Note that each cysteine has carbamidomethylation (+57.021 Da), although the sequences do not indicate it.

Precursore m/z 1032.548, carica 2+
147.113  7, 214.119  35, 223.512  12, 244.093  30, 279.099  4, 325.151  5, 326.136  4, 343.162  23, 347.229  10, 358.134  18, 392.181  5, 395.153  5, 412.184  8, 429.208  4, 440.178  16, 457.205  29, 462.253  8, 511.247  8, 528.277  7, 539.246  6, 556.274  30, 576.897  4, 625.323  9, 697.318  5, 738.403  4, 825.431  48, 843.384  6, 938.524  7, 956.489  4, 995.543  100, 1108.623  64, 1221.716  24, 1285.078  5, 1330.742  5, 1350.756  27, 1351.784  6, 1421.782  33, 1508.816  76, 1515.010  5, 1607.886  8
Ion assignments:
- y1 +K, 147.113
- y3 +SI, 347.229
- y4 +D, 462.253
- y5 +Y, 625.323
- y6 +L, 738.403
- y7 +S, 825.431
- y8 +I, 938.524
- y9 +G, 995.543
- y10 +L, 1108.623
- y11 +I, 1221.716
- y12 +E, 1350.756
- y13 +A, 1421.782
- y14 +S, 1508.816
- y15 +V, 1607.886
- b2 +VN, 214.119
- b3 +E, 343.162
- b4 +N, 457.205
- b5 +V, 556.274
- b8 +SAE, 843.384
- b3-H2O, 325.151
- b3-NH3, 326.136
- b4-NH3, 440.178
- b5-NH3, 539.246
- b7-NH3, 697.318
- a4, 429.208
- a5, 528.277
- internal NE, 244.093
- internal YD, 279.099
- internal NEN, 358.134
- internal LYD, 392.181
Proposed peptide: VNENVSAEILGISLYDSIK
Estimated probability: 0.99
Calculated monoisotopic mass: 2063.0787 Da
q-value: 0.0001
Source protein: Putative adenylate kinase (NVIE_022570, A0A060HIW5)
Position in protein: 119-137

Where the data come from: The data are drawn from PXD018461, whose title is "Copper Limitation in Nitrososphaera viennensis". This one is from Nitrososphaera viennensis EN76. Recorded for this sample: strain: EN76; material: cells; treatment: copper limitation (TETA chelator); time: 13 days; extract: TRIzol protein extract. enzyme=trypsin. MS/MS acquired on Q Exactive Plus. Peaks come from MaxQuant's processed lists, in which most multiply charged fragments are given as 1+.